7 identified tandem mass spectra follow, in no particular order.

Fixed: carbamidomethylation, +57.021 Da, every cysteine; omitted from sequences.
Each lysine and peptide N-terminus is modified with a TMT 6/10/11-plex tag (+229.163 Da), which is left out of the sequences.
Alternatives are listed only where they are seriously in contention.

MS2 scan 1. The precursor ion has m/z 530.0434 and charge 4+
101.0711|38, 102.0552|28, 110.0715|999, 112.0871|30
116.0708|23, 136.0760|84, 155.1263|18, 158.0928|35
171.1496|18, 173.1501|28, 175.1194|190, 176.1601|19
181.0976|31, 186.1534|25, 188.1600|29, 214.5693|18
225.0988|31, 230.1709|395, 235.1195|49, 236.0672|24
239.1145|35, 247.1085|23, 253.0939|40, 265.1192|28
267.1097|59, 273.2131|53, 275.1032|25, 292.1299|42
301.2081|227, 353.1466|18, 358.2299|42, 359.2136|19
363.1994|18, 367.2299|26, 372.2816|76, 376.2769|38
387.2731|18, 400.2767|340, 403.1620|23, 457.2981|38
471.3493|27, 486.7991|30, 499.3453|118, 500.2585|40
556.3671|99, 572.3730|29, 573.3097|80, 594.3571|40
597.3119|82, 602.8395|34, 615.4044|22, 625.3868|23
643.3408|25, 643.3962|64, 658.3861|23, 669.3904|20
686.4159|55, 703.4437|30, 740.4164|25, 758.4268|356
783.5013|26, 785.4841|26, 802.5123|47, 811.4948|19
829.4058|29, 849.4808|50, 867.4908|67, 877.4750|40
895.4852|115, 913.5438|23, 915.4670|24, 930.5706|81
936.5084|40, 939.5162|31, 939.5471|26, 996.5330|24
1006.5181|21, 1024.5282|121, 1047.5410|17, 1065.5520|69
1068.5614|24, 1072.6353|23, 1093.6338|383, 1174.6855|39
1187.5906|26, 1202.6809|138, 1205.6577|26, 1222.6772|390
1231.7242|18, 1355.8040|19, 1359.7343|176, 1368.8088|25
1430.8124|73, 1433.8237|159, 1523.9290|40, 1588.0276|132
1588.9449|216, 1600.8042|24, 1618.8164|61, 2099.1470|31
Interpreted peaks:
102.0552 imm. E
110.0715 imm. H
112.0871 imm. R-NH3
158.0928 y1-NH3
175.1194 y1
230.1709 tag ion
359.2136 b1
363.1994 y3
500.2585 y4
573.3097 b3
597.3119 y5
939.5471 b6
Top candidate: EVDPLRIPPHHPHTSR
Assignment confidence: high
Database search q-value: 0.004
Order not shown by the fragments: V2-D3, P4-R6, I7-H11, T14-S15

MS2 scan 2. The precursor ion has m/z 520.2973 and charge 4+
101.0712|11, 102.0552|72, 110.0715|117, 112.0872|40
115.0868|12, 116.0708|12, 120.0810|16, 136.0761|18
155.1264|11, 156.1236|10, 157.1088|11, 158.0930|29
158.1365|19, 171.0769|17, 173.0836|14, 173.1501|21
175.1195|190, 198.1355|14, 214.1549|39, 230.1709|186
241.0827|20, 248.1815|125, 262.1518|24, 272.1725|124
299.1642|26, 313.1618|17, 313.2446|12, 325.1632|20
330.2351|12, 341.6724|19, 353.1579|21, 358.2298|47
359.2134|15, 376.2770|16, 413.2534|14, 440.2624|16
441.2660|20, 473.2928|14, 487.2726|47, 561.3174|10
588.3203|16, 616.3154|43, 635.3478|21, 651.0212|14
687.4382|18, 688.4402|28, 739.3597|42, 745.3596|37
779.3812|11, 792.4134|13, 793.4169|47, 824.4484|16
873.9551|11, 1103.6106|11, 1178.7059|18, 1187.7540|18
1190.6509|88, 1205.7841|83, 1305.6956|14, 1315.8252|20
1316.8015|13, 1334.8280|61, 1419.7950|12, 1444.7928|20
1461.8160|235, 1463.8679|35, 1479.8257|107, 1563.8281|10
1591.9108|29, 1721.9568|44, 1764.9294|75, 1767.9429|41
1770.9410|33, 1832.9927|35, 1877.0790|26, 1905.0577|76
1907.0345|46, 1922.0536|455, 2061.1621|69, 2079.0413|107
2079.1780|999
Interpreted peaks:
101.0712 imm. Q
102.0552 imm. E
112.0872 imm. R-NH3
157.1088 y1-H2O
158.0930 y1-NH3
175.1195 y1
230.1709 tag ion
330.2351 a1
358.2298 b1
487.2726 b2
588.3203 a3
616.3154 b3
745.3596 b4
1187.7540 y6-NH3
1315.8252 y7-H2O
1316.8015 y7-NH3
1591.9108 y9
Top candidate: QEEEESVKKER
Assignment confidence: fairly high
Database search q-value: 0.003
Order not shown by the fragments: E5-E10

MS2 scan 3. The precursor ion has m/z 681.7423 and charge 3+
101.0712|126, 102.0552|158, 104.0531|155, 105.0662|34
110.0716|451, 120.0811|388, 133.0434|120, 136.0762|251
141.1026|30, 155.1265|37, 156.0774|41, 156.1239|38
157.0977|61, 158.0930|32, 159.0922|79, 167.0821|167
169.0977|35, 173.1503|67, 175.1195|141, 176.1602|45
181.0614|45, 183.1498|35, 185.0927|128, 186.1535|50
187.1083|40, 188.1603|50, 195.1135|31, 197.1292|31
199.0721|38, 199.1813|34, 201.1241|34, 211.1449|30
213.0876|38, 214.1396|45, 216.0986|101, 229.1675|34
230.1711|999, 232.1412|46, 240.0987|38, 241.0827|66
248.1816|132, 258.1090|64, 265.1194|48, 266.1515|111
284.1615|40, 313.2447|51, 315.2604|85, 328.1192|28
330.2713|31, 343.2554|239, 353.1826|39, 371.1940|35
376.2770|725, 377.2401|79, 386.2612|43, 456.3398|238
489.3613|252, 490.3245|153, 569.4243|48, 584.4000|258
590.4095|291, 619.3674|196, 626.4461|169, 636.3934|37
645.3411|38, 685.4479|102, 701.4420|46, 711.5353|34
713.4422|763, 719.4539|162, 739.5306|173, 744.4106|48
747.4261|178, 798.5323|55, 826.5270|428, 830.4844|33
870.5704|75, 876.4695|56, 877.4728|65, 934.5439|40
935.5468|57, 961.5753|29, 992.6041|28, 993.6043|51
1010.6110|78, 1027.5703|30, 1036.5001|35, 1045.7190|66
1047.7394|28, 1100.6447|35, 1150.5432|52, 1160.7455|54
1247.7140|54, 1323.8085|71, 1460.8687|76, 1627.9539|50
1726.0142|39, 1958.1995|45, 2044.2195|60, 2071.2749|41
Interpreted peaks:
101.0712 imm. Q
102.0552 imm. E
230.1711 tag ion
266.1515 int(PSV-H2O)
284.1615 int(PSV)
315.2604 a1
343.2554 b1
353.1826 int(LQE-H2O)
371.1940 int(LQE)
376.2770 y1
456.3398 b2
489.3613 y2
584.4000 b3
590.4095 y3
685.4479 a4
701.4420 y4-H2O
713.4422 b4
719.4539 y4
798.5323 a5
826.5270 b5
830.4844 y5-NH3
934.5439 y6
992.6041 b7-H2O
1010.6110 b7
Top candidate: ILQELPSVSQETLK
Assignment confidence: high
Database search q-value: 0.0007
Order not shown by the fragments: P6-S7, S9-Q10

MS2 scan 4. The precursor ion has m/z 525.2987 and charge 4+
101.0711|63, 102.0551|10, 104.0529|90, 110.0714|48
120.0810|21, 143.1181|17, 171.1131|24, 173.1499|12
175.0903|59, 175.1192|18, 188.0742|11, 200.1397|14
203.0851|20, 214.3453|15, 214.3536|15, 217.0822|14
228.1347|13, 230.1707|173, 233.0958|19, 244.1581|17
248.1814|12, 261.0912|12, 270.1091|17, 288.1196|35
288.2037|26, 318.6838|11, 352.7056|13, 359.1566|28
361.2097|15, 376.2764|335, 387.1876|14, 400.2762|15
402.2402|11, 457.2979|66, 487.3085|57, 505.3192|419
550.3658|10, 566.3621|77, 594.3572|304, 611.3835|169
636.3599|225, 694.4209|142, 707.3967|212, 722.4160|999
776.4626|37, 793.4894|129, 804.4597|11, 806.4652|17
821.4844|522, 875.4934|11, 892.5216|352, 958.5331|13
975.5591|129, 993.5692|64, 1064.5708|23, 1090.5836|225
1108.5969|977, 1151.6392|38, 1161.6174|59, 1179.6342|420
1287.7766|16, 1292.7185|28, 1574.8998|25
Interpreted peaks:
101.0711 imm. Q
102.0551 imm. E
104.0529 imm. M
110.0714 imm. H
143.1181 int(LG-CO)
171.1131 int(LG)
175.0903 int(AM-CO)
200.1397 int(QV-CO)
203.0851 int(AM)
217.0822 int(TD)
228.1347 int(QV)
230.1707 tag ion
233.0958 int(ME-CO)
244.1581 y2-H2O 2+
261.0912 int(ME)
270.1091 int(ATD-H2O)
288.1196 int(ATD)
318.6838 y3 2+
352.7056 b5-H2O 2+
359.1566 int(ATDA)
376.2764 y1
387.1876 int(VATD)
400.2762 b2
402.2402 b6-H2O 2+
457.2979 b3
487.3085 y2-H2O
505.3192 y2
566.3621 a4
594.3572 b4
636.3599 y3
694.4209 a5
707.3967 y4
722.4160 b5
793.4894 a6
804.4597 b6-NH3
806.4652 y5
821.4844 b6
875.4934 b7-NH3
892.5216 b7
975.5591 b8-H2O
993.5692 b8
1090.5836 b9-H2O
1108.5969 b9
1151.6392 a10
1161.6174 b10-H2O
1179.6342 b10
1292.7185 b11
Top candidate: GLGHQVATDALVAMEK
Assignment confidence: high
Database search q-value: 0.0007
Order not shown by the fragments: G1-L2

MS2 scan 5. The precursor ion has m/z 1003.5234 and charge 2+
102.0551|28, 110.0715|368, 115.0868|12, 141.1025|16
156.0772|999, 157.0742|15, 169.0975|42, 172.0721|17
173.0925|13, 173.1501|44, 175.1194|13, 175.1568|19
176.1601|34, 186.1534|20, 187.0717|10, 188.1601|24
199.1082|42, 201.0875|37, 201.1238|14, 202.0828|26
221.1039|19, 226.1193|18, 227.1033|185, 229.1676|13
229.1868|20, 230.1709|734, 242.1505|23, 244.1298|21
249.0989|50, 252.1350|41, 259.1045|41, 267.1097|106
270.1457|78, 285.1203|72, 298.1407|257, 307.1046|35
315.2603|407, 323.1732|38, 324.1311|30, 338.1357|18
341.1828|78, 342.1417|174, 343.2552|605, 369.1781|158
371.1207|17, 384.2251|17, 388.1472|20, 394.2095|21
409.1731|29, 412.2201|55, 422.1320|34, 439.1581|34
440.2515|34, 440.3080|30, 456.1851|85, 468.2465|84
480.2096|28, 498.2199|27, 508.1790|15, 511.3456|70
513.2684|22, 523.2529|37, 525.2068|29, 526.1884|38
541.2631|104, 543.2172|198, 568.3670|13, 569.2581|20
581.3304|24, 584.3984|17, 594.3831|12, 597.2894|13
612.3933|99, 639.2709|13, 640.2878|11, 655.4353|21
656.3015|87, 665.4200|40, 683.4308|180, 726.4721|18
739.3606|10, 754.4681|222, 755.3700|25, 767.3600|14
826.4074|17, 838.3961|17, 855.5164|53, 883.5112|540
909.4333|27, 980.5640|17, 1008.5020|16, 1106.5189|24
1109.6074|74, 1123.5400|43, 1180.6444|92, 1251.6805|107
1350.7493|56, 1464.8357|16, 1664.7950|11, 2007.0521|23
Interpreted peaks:
102.0551 imm. E
110.0715 imm. H
141.1025 int(PA-CO)
156.0772 y1
169.0975 int(PA)
172.0721 int(NG)
173.0925 int(AT)
187.0717 int(GE)
199.1082 int(EP-CO)
201.0875 int(AE)
201.1238 int(IS)
202.0828 int(SN)
226.1193 int(ATA-H2O)
227.1033 int(EP)
230.1709 tag ion
242.1505 int(AAV)
244.1298 int(ATA)
252.1350 int(PAT-H2O)
259.1045 int(SNG)
267.1097 y2-H2O
270.1457 int(PAT)
285.1203 y2
298.1407 int(AEP)
315.2603 a1
324.1311 y3-H2O
341.1828 int(PATA)
342.1417 y3
343.2552 b1
369.1781 int(AAEP)
388.1472 int(SNGE)
412.2201 int(PATAA)
439.1581 y4-NH3
440.3080 b2
456.1851 y4
468.2465 int(PEAAV)
511.3456 b3
525.2068 y5-H2O
526.1884 y5-NH3
541.2631 int(PATAAE)
543.2172 y5
581.3304 int(PEAAVI)
584.3984 a4
594.3831 b4-H2O
612.3933 b4
639.2709 y6-NH3
655.4353 a5
656.3015 y6
665.4200 b5-H2O
683.4308 b5
726.4721 a6
754.4681 b6
755.3700 y7
826.4074 y8
855.5164 a7
883.5112 b7
980.5640 b8
1106.5189 y11-NH3
1109.6074 b9
1123.5400 y11
1180.6444 b10
1251.6805 b11
1350.7493 b12
Top candidate: LPATAAEPEAAVISNGEH
Assignment confidence: high
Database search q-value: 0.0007
Order not shown by the fragments: none

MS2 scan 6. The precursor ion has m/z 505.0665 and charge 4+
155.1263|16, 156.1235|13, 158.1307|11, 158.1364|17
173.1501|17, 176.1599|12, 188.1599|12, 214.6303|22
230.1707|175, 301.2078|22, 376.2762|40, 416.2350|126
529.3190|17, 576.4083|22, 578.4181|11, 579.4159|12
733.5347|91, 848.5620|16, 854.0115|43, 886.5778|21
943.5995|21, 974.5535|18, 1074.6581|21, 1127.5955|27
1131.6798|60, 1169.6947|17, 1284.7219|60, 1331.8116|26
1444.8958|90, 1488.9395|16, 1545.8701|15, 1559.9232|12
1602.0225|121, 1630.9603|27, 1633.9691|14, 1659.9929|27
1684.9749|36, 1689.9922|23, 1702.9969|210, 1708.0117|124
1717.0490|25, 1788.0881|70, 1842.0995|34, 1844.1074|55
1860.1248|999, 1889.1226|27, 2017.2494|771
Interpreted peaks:
230.1707 tag ion
301.2078 b1
376.2762 y1
416.2350 b2
529.3190 b3
733.5347 y2
848.5620 y3
886.5778 b4
943.5995 b5
1074.6581 y5
1131.6798 y6
1169.6947 b7
1284.7219 b8
1488.9395 y7
1602.0225 y8
1717.0490 y9
2017.2494 precursor
Top candidate: ADIKGPEDKK
Assignment confidence: high
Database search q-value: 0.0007
Order not shown by the fragments: P6-E7

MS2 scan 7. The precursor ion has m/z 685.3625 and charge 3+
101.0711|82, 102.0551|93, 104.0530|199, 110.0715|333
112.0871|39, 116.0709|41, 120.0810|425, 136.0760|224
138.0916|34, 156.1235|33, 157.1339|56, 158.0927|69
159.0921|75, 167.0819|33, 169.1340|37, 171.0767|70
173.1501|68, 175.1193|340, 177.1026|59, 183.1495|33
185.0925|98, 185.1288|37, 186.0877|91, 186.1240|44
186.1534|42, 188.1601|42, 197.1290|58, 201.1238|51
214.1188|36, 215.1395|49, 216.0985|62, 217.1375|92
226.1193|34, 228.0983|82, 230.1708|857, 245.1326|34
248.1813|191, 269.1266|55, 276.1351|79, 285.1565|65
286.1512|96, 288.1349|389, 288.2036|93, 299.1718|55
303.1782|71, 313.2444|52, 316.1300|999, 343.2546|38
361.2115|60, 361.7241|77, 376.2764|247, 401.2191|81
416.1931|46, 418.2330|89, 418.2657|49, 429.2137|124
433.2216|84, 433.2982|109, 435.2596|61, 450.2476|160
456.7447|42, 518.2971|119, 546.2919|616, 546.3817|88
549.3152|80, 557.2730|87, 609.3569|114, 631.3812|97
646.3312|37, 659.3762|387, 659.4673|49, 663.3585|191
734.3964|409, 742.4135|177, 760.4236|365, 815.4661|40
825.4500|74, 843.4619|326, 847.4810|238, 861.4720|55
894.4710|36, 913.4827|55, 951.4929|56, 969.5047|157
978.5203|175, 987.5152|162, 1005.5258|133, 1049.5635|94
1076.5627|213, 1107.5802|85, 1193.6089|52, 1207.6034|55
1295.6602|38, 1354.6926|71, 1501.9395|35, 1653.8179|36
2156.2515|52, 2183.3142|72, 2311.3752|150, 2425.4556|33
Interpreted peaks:
101.0711 imm. Q
104.0530 imm. M
112.0871 imm. R-NH3
120.0810 imm. F
157.1339 int(LA-CO)
158.0927 y1-NH3
175.1193 y1
185.1288 int(LA)
186.0877 int(GQ)
186.1240 int(NV-CO)
197.1290 int(LT-H2O)
214.1188 int(NV)
215.1395 int(LT)
216.0985 int(SGA)
217.1375 int(ML-CO)
230.1708 tag ion
245.1326 int(ML)
276.1351 int(FQ)
285.1565 int(ANV)
286.1512 y2-NH3
299.1718 int(GQL)
303.1782 y2
361.2115 b1
418.2330 b2
433.2216 y3-NH3
450.2476 y3
518.2971 a3
546.2919 b3
549.3152 y4
631.3812 a4
646.3312 y5-NH3
659.3762 b4
663.3585 y5
734.3964 y6
742.4135 b5-H2O
760.4236 b5
843.4619 b6-H2O
847.4810 y7
861.4720 b6
978.5203 y8
987.5152 b8-H2O
1005.5258 b8
1049.5635 y9
1076.5627 b9
1193.6089 y11
1207.6034 b10
Top candidate: MGQLTTSGAMLANVFQR
Assignment confidence: high
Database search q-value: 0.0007
Order not shown by the fragments: S7-G8

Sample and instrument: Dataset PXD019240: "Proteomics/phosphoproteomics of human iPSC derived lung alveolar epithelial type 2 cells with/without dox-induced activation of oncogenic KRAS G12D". The sample derives from Homo sapiens. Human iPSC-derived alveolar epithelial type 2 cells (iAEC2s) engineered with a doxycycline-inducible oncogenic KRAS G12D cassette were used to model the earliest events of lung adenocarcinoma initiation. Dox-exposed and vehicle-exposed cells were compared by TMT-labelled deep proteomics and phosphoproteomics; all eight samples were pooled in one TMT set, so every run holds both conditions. Proteolytic enzyme: trypsin. Which instrument? Q Exactive HF-X. Peaks come from MaxQuant's processed lists, in which most multiply charged fragments are given as 1+.